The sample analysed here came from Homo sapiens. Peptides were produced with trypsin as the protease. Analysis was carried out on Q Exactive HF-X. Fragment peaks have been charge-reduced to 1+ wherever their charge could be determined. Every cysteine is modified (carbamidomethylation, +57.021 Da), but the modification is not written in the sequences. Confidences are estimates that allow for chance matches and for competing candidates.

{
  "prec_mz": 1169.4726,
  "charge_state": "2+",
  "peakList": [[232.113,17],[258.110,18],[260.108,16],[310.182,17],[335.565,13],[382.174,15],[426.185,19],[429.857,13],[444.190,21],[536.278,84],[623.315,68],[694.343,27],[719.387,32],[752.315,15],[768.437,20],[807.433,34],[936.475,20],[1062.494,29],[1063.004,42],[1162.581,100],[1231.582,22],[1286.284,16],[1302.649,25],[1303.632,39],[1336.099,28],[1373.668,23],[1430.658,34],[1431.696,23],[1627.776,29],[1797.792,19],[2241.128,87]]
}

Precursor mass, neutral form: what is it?
Result 2336.931 Da; calc: (m/z − 1.00728) × 2.

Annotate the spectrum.
1162.581 is y10, 536.278 is y4, 623.315 is y5, 807.433 is y7, 694.343 is y6, 1373.668 is y13-H3PO4, 1231.582 is y11-H3PO4, 444.190 is b3, 936.475 is y8, 258.110 is internal EAG, 310.182 is y2

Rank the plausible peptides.
* QWEAGS[+79.9663]AGAAS[+79.9663]PEELASPEER[+6.0201] (confidence 99%)

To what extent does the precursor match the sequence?
Error +0.5 ppm vs. calculated m/z 1169.4720.

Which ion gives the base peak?
m/z 1162.581 is labelled y10, which refers to the last 10 residues (PEELASPEER), charge 1+.